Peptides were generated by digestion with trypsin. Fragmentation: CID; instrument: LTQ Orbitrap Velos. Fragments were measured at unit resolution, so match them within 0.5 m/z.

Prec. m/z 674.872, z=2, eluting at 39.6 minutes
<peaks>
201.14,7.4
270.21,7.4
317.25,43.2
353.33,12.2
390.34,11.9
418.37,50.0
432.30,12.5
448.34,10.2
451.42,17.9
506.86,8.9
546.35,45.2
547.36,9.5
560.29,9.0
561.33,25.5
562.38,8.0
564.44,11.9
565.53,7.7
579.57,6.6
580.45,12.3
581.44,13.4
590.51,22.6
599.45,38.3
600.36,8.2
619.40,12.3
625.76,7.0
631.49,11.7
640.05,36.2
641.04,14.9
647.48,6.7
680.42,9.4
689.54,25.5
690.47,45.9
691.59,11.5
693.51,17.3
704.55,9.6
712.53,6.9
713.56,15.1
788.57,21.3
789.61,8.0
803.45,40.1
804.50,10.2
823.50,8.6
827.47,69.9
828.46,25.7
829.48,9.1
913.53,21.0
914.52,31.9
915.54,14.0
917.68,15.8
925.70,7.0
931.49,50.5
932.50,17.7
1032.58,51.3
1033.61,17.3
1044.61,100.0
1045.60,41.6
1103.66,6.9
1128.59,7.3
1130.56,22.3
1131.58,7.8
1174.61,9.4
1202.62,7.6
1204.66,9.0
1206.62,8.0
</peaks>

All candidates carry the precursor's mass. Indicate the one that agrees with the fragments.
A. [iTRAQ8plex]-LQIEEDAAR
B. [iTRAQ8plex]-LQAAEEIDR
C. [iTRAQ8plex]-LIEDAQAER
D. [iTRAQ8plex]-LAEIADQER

Option: A; peptide: [iTRAQ8plex]-LQIEEDAAR.

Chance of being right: 0.99
Assignments: y3 = 317.25, y4 = 432.30, y5 = 561.33, y6 = 690.47, y7 = 803.45, y8 = 931.49, b1 = 418.37, b2 = 546.35, b4 = 788.57, b5 = 917.68, b6 = 1032.58, b7 = 1103.66, b8 = 1174.61, y8-H2O = 913.53, y8-NH3 = 914.52, a1 = 390.34, a3 = 631.49, b2 iso1 = 547.36, y5 iso1 = 562.38, y6 iso1 = 691.59, b4 iso1 = 789.61, y7 iso1 = 804.50, y8-NH3 iso1 = 915.54, y8 iso1 = 932.50, b6 iso1 = 1033.61